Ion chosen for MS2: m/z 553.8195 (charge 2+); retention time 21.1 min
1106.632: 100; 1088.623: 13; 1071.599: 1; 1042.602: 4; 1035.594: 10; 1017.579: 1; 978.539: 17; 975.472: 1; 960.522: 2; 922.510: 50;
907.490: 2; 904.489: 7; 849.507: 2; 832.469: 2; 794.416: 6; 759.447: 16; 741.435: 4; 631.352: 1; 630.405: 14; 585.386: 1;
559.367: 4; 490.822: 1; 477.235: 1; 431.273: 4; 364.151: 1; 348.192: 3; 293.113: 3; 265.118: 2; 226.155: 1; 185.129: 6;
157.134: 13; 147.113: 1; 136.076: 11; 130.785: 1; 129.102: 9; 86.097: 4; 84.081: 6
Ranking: {"ALYEAKRQK": "99%"}
Modified residues: none | Error: +0.0 ppm | Bond coverage: 8 of 8 | Organism: Homo sapiens | Neutral mass: 1105.624 Da | Order taken from the database: none
Identified fragments: immonium K-NH3 84.081, immonium L/I 86.097, y1-H2O 129.102, immonium Y 136.076, y1 147.113, a2 157.134, b2 185.129, int YE-CO 265.118, int YE 293.113, b3 348.192, int YEA 364.151, y3 431.273, b4 477.235, y4 559.367, y5 630.405, y6-H2O 741.435, y6 759.447, b7 832.469, y7 922.510, b8 960.522, y8-H2O 1017.579, y8 1035.594, precursor 1106.632

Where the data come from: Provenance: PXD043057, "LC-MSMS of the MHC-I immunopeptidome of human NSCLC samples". Material from Homo sapiens was analysed. Sample details: material: lung tumor tissue; clinical group: non-small cell lung carcinoma; extract: MHC class I immunoprecipitation (W6/32), eluted peptides. The peptides were not produced by a protease digestion step. The experiment used orbitrap as its mass spectrometer.